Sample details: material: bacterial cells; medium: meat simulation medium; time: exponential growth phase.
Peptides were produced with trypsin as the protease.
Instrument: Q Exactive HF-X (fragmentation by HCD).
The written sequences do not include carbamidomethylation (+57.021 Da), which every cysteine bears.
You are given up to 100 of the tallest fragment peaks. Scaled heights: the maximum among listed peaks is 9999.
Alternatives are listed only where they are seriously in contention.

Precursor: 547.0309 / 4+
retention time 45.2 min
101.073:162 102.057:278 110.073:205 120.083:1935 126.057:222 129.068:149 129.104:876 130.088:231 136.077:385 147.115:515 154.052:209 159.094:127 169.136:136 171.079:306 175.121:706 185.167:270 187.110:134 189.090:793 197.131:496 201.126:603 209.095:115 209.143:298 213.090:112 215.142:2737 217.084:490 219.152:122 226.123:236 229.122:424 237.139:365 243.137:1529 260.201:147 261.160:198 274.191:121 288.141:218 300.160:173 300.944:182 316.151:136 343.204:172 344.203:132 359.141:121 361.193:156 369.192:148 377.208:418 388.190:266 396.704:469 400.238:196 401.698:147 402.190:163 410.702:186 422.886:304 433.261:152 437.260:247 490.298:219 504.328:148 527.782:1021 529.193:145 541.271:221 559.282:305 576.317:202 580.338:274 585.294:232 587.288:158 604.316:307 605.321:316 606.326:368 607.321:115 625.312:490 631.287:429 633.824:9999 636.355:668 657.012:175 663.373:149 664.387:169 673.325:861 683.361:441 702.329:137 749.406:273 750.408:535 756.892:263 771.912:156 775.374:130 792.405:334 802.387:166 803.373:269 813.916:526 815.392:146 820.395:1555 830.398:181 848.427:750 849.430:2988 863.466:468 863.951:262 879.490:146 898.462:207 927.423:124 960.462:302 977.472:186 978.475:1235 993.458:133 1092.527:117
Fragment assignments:
y1	175.121
y2	274.191
y3	437.260
y5	636.355
y7	898.462
y8(2+)	527.782
y9(2+)	585.294
y10(2+)	633.824
y10(3+)	422.886
y11(2+)	683.361
y12(2+)	756.892
y13(2+)	813.916
y16(3+)	657.012
b2	217.084
b5	559.282
b6	673.325
b7	820.395
b7(2+)	410.702
b13(2+)	775.374
y10-NH3(2+)	625.312
b5-H2O	541.271
b7-H2O	802.387
b7-NH3	803.373
b7-H2O(2+)	401.698
b7-NH3(2+)	402.190
a2	189.090
a7	792.405
int. VP-CO	169.136
int. VP	197.131
int. PD	213.090
int. DKV	343.204
int. FVP	344.203
int. VNF	361.193
int. PDR	369.192
int. PDRFDA	702.329
imm(Q)	101.073
imm(E)	102.057
imm(F)	120.083
imm(Y)	136.077
Leading candidate: SEDKVNFVPDRFDAQYVR (firm)
PTMs: none; Precursor mass error: +15.8 ppm; Explained intensity: 52%; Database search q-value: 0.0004; Source protein: Valine--tRNA ligase (valS, A0A291C1F8); Position in protein: 381-398; Measured neutral mass: 2184.094 Da; Stretches of unproven order: S1-E2, D3-V5, F12-D13, A14-Q15
Probably mixed in: IEGWDITEK [z=2] - y1 147.115, b2 243.137, b3 300.160, y3 377.208, y5 605.321, y7 848.427, y8 977.472